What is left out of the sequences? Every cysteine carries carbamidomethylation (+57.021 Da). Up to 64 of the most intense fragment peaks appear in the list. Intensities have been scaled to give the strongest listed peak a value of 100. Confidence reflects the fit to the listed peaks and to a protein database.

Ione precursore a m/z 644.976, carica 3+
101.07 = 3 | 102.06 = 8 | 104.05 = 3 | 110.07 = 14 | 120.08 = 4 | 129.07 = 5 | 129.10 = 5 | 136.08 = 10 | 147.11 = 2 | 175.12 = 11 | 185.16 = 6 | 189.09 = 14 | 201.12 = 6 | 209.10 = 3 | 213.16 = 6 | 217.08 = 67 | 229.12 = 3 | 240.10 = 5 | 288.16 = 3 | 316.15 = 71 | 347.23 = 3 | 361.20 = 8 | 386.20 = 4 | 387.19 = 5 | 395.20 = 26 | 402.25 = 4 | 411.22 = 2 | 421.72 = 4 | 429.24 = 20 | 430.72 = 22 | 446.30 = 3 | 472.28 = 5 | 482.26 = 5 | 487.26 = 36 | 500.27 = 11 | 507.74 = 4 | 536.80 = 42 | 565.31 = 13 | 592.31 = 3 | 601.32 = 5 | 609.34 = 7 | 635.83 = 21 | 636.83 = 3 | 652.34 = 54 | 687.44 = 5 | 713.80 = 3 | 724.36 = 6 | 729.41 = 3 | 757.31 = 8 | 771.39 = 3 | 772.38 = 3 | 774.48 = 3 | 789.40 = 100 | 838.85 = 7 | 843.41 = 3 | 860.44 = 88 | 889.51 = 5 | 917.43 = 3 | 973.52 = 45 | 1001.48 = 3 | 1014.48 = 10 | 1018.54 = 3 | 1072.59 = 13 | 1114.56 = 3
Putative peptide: N[Deamidated]LQGENEEEDSGAIVTVK
Confidence: weak
Runners-up: NLQGEN[Deamidated]EEEDSGAIVTVK, very weak; NLQGENEEEDSGAIVTVK at M+1, very weak
Observed mass: 1931.906 Da
Fragment annotation, taking the likeliest candidate: 102.06 E immonium; 201.12 a2; 129.10 y1-H2O; 687.44 y7; 889.51 y9; 101.07 Q immonium; 774.48 y8; 1018.54 y10; 446.30 y4; 347.23 y3; 229.12 b2; 147.11 y1

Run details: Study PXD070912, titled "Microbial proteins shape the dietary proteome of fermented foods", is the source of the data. Sample conditions: material: tempeh; extract: SDS lysate, S-Trap tryptic peptides. The digesting enzyme was trypsin. MS instrument: Orbitrap Exploris 480 | fragmentation: HCD.